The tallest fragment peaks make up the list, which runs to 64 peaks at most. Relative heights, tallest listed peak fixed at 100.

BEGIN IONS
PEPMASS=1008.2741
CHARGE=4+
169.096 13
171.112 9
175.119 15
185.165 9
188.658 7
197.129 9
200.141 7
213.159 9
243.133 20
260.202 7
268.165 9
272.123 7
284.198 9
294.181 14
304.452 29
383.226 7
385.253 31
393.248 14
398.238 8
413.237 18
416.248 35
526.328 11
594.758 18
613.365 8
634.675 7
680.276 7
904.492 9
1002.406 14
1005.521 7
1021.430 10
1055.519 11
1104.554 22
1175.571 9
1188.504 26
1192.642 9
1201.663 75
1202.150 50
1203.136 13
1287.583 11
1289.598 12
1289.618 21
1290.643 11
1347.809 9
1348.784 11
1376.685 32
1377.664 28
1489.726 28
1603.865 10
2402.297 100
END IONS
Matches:
1) AFGPSETNESPAVVLEPPVVSMEVSEPHILETLKPATK: 60%
Precursor neutral mass: 4029.067 Da
Interpreted peaks: 268.17 internal PAV; 294.18 internal PPV; 383.23 internal PVVS; 393.25 internal PPVV; 398.24 y4-H2O; 416.25 y4; 526.33 y5-H2O; 1002.41 b10-H2O; 1005.52 y18^2+; 1188.50 b12; 1192.64 y22-H2O^2+; 1201.66 y22^2+; 1287.58 b13; 1347.81 y12; 2402.30 y22

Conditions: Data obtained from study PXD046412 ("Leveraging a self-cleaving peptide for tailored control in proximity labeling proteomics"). The sample originates from Homo sapiens. The study tests a T2A self-cleaving peptide and a non-cleavable mutant as matched controls for TurboID proximity labeling, so that the protein of interest is present in both experimental and control setups. It is applied to find interactors of the glucocorticoid receptor and the SARS-CoV-2 nucleocapsid and NSP7 proteins in doxycycline-inducible human cells. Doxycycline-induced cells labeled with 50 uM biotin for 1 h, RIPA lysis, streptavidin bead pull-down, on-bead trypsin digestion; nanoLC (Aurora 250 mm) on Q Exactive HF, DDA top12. The sample: material: cells; extract: streptavidin pull-down of biotinylated proteins. Digestion protease: trypsin. The measurements were made on Q Exactive HF. These are deconvoluted peaks, so an ion of higher charge, the precursor included, can appear at its 1+ m/z.